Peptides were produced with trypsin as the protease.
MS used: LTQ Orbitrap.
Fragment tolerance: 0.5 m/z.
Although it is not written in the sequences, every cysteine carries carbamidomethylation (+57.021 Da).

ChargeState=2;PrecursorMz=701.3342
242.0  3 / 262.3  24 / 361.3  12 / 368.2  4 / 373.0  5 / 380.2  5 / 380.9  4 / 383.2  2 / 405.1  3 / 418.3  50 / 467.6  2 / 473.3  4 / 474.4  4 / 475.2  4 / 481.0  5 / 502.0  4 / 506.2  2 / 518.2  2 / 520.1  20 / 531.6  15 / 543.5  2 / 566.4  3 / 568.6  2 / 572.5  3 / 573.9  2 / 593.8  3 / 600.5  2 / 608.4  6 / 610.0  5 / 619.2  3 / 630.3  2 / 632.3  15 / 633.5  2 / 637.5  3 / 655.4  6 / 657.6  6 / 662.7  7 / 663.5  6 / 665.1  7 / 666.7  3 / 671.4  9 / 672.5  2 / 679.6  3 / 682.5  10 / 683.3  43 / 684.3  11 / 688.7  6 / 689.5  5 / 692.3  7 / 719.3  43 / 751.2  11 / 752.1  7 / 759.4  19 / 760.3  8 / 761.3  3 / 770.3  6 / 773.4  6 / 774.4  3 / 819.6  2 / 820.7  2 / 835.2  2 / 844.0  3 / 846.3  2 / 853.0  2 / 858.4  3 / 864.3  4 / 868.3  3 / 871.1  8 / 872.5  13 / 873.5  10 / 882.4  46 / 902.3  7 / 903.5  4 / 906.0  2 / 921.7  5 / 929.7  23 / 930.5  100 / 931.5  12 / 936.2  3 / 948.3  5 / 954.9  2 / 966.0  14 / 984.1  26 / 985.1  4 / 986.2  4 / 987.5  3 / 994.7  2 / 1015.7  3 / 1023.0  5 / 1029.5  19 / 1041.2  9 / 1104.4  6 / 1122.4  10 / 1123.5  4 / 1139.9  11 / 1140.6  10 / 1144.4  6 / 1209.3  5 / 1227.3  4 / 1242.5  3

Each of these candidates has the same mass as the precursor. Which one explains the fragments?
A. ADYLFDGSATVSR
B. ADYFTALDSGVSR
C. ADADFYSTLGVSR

C. b and y ions with a match: 7 for A, 8 for B and 20 for C.

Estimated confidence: high
Ions assigned: y2 262.3 | y3 361.3 | b4 373.0 | y4 418.3 | b5 520.1 | y6 632.3 | y6 isotope 633.5 | b6-H2O 665.1 | b6 683.3 | b6 isotope 684.3 | y7 719.3 | b7 770.3 | y8 882.4 | y9 1029.5 | b10 1041.2 | b11-H2O 1122.4 | b11-H2O isotope 1123.5 | b11 1140.6 | y10 1144.4